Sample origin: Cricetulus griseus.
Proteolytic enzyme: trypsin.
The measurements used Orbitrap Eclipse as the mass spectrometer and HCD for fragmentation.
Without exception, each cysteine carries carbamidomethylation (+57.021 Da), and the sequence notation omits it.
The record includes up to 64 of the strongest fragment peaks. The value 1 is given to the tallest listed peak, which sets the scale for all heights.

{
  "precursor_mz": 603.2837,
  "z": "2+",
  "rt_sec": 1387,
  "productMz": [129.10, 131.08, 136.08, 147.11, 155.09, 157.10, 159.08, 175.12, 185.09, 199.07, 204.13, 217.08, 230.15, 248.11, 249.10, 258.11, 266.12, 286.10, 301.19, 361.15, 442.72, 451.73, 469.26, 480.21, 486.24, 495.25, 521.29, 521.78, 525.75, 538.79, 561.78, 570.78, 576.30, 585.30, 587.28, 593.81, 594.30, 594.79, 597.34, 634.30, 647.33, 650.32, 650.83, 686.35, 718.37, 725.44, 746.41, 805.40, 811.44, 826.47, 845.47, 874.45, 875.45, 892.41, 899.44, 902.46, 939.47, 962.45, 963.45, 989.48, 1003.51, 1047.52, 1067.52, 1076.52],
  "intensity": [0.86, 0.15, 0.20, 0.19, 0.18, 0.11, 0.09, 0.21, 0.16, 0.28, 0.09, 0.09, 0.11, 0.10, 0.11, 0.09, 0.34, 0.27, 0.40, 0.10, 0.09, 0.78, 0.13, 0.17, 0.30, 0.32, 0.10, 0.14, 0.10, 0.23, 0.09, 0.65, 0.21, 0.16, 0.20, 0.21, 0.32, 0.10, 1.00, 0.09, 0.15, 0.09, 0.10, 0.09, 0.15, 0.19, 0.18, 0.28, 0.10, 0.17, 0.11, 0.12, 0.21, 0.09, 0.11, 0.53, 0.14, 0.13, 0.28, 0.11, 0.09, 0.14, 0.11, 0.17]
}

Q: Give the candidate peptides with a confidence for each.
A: DTSPSAASSTPGK (confidence 0.99)

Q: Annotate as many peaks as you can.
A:
y(1) 147.11
y(2) 204.13
y(3) 301.19
y(6) 576.30
y(7) 647.33
y(8) 718.37
y(9) 805.40
y(10) 902.46
y(10)^2 451.73
y(11) 989.48
y(11)^2 495.25
b(2) 217.08
y(1)-18 129.10
y(10)-18^2 442.72
y(11)-18^2 486.24
b(2)-18 199.07
b(3)-18 286.10

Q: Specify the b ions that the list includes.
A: b2.

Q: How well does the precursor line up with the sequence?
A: The theoretical value, m/z 603.2859, yields a relative error of -3.6 ppm.

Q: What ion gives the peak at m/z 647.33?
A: Identity of m/z 647.33: y(7) - the last 7 residues (ASSTPGK), charge 1+.

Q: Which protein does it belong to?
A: Anillin (Anln, A0A9J7JNQ8), residues 630 to 642 (other genes whose proteins hold it: 3).